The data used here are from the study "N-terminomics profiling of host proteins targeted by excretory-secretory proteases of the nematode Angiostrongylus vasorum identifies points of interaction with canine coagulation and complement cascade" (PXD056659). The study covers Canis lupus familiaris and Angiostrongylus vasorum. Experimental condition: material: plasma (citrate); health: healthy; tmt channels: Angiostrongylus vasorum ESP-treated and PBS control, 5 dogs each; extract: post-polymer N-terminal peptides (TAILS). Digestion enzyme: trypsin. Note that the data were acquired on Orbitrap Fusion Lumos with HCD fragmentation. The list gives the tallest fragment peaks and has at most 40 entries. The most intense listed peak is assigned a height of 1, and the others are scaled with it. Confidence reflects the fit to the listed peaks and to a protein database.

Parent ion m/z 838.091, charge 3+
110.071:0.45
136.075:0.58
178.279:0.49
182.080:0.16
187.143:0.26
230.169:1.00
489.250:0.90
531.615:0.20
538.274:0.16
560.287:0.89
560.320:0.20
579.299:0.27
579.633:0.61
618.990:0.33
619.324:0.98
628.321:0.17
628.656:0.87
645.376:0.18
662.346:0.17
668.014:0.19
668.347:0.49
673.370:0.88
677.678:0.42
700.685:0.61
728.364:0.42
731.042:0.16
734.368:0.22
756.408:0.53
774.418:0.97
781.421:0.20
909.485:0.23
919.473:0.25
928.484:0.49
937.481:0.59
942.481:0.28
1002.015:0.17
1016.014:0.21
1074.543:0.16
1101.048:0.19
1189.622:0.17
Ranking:
  [TMT6plex]-SGDAITYHC[Carbamidomethyl]K[TMT6plex]SGFFSTIY, 90%
Elemental formula: C109[13C]8H172N24[15N]2O33S
Calculated monoisotopic mass: 2511.2510 Da
Share of listed intensity explained: 49%
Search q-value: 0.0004
Source protein: Complement factor H (CFH, A0A8C0S2A6)
Protein positions: 286-303
Neutral mass: 2511.251 Da
Termini: one end was not made by the enzyme
Marked peaks:
- 110.071: immonium H
- 136.075: immonium Y
- 182.080: y1
- 230.169: cleaved tag
- 489.250: b3
- 560.287: b4
- 645.376: a5
- 662.346: internal C[Carbamidomethyl]K[TMT6plex]SG
- 673.370: b5
- 756.408: b6-H2O
- 774.418: b6
- 909.485: a7
- 919.473: b7-H2O
- 937.481: b7
- 1074.543: b8
- 1101.048: b16-NH3++